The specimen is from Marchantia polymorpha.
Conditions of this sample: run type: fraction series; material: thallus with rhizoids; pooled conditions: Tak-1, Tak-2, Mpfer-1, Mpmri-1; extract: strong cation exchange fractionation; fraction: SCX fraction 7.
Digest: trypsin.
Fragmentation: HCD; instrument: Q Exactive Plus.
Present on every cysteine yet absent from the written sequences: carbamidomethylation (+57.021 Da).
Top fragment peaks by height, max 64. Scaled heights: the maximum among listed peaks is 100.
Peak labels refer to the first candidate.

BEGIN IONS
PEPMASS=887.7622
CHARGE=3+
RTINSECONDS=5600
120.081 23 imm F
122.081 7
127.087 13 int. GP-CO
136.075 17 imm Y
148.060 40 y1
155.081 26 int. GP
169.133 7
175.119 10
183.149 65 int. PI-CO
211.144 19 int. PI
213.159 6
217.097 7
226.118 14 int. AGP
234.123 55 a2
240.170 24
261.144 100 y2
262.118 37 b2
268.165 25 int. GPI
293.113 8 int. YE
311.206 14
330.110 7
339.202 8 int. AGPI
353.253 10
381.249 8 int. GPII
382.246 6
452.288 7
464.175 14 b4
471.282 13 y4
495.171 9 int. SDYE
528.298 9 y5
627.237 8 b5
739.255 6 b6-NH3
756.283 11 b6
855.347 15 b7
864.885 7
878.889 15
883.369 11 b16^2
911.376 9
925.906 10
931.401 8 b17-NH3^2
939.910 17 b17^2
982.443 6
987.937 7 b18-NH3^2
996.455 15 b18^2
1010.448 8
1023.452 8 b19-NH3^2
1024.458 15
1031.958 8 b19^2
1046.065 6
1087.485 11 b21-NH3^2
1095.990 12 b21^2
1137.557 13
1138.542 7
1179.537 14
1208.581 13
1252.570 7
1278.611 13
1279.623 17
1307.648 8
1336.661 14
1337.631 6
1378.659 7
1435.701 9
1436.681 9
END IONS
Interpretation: NFSDYEVGGDSNLTHEILAAGPIIE, 99%
Mods: none
Chemical formula: C117H177N29O42
Monoisotopic mass: 2660.2606 Da
Precursor error: +1.6 ppm
Explained intensity: 67%
Backbone bonds with an ion: 13 of 24
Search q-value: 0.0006